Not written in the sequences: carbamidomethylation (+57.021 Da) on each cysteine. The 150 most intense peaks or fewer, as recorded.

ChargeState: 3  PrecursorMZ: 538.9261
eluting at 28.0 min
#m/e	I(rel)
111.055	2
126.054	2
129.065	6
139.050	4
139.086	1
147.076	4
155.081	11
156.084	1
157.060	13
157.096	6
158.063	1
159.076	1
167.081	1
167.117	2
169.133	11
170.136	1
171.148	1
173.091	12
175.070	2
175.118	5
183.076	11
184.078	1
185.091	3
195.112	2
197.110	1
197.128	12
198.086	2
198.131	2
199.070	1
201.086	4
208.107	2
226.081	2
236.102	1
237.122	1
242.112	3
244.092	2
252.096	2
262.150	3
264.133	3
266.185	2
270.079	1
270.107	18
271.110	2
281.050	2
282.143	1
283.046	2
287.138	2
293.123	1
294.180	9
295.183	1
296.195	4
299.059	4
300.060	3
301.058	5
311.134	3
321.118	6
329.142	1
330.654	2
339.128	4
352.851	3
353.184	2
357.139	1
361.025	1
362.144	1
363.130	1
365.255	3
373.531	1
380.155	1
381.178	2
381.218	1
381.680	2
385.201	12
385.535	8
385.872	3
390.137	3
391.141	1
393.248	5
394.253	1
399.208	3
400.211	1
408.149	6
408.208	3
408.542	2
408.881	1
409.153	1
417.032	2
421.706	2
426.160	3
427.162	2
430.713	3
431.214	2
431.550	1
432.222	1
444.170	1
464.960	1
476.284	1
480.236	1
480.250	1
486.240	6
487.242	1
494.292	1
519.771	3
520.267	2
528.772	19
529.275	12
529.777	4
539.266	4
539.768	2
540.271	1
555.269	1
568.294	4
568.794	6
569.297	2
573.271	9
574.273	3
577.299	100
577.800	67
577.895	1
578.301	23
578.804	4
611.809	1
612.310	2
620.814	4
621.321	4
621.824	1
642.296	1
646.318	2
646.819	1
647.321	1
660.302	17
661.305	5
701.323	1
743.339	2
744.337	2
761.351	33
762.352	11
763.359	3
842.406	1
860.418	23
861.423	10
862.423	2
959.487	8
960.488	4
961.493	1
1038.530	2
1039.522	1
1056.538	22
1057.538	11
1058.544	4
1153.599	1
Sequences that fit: {"EASSSPPVVTSSSHSR": "99%"}
Mods: none
Molecular formula: C65H107N21O27
Theoretical neutral mass: 1613.7645 Da
Backbone bonds with an ion: 13 of 15
Protein match: Transcription factor SOX-2 (SOX2, P48431)
Location: 247-262
Assignments: internal SS-CO (147.076); internal SS-H2O (157.060); internal SP-CO (157.096); internal SS-H2O iso1 (158.063); internal AS (159.076); internal SP-H2O (167.081); internal PP-CO (167.117); internal PV-CO (169.133); internal PV-CO iso1 (170.136); a2 (173.091); internal SS (175.070); y1 (175.118); b2-H2O (183.076); b2-H2O iso1 (184.078); internal SP (185.091); internal PP (195.112); internal PV (197.128); internal PV iso1 (198.131); b2 (201.086); y2 (262.150); internal SPP-H2O (264.133); b3-H2O (270.107); b3-H2O iso1 (271.110); internal SPP (282.143); y5 2+ (287.138); internal PPV (294.180); internal PPV iso1 (295.183); internal PVV (296.195); y6 2+ (330.654); b4-H2O (357.139); y7 2+ (381.178); y7 2+ iso1 (381.680); internal PPVV (393.248); internal PPVV iso1 (394.253); y3 (399.208); y3 iso1 (400.211); y8-H2O 2+ (421.706); y8 2+ (430.713); y8 2+ iso1 (431.214); b5-H2O (444.170); y9 2+ (480.250); y4 (486.240); y4 iso1 (487.242); internal PPVVT (494.292); y10-H2O 2+ (519.771); y10 2+ (528.772); y10 2+ iso1 (529.275); y10 2+ iso2 (529.777); y11-H2O 2+ (568.294); y5 (573.271); y5 iso1 (574.273); y11 2+ (577.299); y11 2+ iso1 (577.800); y11 2+ iso2 (578.301); y11 2+ iso3 (578.804); y12-H2O 2+ (611.809); y12 2+ (620.814); y12 2+ iso1 (621.321); y12 2+ iso2 (621.824); y6-H2O (642.296); y6 (660.302); y6 iso1 (661.305); y7-H2O (743.339); y7-H2O iso1 (744.337); y7 (761.351); y7 iso1 (762.352); y7 iso2 (763.359); y8-H2O (842.406); y8 (860.418); y8 iso1 (861.423); y8 iso2 (862.423); y9 (959.487); y9 iso1 (960.488); y9 iso2 (961.493); y10-H2O (1038.530); y10 (1056.538); y10 iso1 (1057.538); y10 iso2 (1058.544); y11 (1153.599)

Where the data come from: Taxon: Homo sapiens. Method used for fragmentation: HCD.